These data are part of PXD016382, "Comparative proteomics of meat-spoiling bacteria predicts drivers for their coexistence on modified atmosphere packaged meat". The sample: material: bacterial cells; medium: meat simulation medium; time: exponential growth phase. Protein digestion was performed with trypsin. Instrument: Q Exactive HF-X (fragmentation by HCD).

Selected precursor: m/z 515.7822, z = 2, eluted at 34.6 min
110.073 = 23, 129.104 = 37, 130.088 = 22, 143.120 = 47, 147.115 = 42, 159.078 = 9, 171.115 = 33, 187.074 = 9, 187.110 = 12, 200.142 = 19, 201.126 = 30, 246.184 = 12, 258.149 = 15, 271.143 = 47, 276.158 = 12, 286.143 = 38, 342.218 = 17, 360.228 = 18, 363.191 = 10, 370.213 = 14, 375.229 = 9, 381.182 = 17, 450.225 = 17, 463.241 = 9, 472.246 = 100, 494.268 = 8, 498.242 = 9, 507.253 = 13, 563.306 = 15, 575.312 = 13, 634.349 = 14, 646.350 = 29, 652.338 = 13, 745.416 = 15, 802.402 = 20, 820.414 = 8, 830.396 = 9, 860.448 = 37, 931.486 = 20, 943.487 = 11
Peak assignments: y1+ +K 147.115, y2+ +Q[+0.9840] 276.158, y3+ +V 375.229, y5+ +AE 575.312, y6+ +A 646.350, y7+ +V 745.416, y8+ +D 860.448, y9+ +A 931.486, b2+ +VA 171.115, b3+ +D 286.143, y1-H2O+ 129.104, y1-NH3+ 130.088, a2+ 143.120, a3+ 258.149, internal-AD-CO 159.078, internal-AD 187.074
Assignment: VADVAAEVQ[+0.9840]K
Probability: 99%
PTMs: deamidation on Q9 | Elemental formula: C44H75N11O17 | Precursor error: +15.1 ppm | Matched intensity: 45% | Backbone bonds with an ion: 8 of 9 | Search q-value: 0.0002 | Neutral mass: 1029.550 Da